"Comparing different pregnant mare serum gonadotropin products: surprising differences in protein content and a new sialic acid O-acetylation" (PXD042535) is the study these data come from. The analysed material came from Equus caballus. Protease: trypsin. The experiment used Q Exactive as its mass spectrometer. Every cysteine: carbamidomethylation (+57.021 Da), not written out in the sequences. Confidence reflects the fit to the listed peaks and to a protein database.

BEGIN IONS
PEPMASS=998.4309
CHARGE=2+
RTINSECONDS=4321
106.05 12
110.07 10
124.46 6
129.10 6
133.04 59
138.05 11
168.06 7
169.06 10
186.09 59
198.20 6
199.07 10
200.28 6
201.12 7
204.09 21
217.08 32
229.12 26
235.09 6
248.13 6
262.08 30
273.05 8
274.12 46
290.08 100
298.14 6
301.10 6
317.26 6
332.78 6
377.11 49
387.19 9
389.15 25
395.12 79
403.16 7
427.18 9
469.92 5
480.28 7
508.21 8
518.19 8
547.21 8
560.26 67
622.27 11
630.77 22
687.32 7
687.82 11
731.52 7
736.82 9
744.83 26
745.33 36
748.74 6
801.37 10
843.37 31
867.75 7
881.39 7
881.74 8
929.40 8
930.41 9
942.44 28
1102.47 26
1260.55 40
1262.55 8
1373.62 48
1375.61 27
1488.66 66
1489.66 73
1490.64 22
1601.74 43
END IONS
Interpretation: GQMSRPGEVCSALDLCES (almost certain)
Modifications: only the fixed ones
Monoisotopic mass: 1994.8496 Da
Error: -1.2 ppm
Backbone bonds with an ion: 11 of 17
Source protein: Prosaposin (PSAP, F6YQM5)
Position in protein: 123-140
Cleavage: one end was not made by the enzyme
Peak assignments: 290.08 is internal-CE, 395.12 is y3, 1489.66 is b14 13C, 560.26 is b5, 1488.66 is b14, 186.09 is b2, 133.04 is imm C(cam), 377.11 is y3-H2O, 1373.62 is b13, 274.12 is internal-LC, 1601.74 is b15, 1260.55 is b12, 745.33 is b14 2+ 13C, 217.08 is y2-H2O, 843.37 is b8, 262.08 is internal-CE-CO, 942.44 is b9, 229.12 is internal-EV, 744.83 is b14 2+, 1102.47 is b10, 389.15 is internal-EVC, 630.77 is b12 2+, 106.05 is y1, 687.82 is b13 2+ 13C, 622.27 is b12-NH3 2+, 801.37 is b15 2+, 169.06 is b2-NH3, 387.19 is internal-SALD, 508.21 is y4, 518.19 is internal-DLCE, 881.39 is b16 2+, 687.32 is b13 2+, 403.16 is internal-LCE, 201.12 is internal-EV-CO, 235.09 is y2